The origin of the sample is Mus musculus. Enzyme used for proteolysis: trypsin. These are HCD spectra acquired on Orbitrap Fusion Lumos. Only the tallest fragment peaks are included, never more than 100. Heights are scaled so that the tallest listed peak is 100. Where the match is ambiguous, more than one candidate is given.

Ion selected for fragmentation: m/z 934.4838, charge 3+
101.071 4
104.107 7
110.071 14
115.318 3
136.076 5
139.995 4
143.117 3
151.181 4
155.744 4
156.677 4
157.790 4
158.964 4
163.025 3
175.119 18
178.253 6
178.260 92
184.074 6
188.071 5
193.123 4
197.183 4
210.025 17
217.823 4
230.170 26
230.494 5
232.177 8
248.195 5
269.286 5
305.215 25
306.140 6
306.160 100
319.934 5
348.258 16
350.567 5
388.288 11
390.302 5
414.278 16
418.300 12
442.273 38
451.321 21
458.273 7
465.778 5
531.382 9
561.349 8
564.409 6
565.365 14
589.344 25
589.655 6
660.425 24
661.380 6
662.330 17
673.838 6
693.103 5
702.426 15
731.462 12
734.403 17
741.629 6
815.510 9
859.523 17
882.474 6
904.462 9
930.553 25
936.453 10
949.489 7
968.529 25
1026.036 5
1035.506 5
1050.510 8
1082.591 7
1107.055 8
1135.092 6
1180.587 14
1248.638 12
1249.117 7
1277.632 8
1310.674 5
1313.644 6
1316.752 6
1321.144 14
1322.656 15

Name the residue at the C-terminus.
Arginine, i.e. R.

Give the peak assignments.
mz,ion
175.12,y1
306.16,y2
662.33,y5
904.46,y7
1035.51,y8
734.40,y9^2
936.45,y12^2
1050.51,y14^2
1107.06,y15^2
1180.59,y16^2
442.27,b1
589.34,b2
702.43,b3
815.51,b4
949.49,b10^2
1248.64,b15^2
414.28,a1
561.35,a2
101.07,imm Q
110.07,imm H
305.22,cleaved tag

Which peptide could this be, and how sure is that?
  (+304.21)-HFILDEC(+57.02)DK(+304.21)MLEQLDMR | 99%

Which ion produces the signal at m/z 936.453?
The ion observed at m/z 936.453 is y12^2. It represents the last 12 residues (ECDKMLEQLDMR), charge 2+.

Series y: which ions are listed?
y1, y2, y5, y7, y8, y9, y12, y14, y15 and y16.

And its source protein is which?
Spliceosome RNA helicase Ddx39b (Ddx39b, Q9Z1N5), residues 192 to 208.

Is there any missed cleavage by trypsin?
Yes, 1: after K9.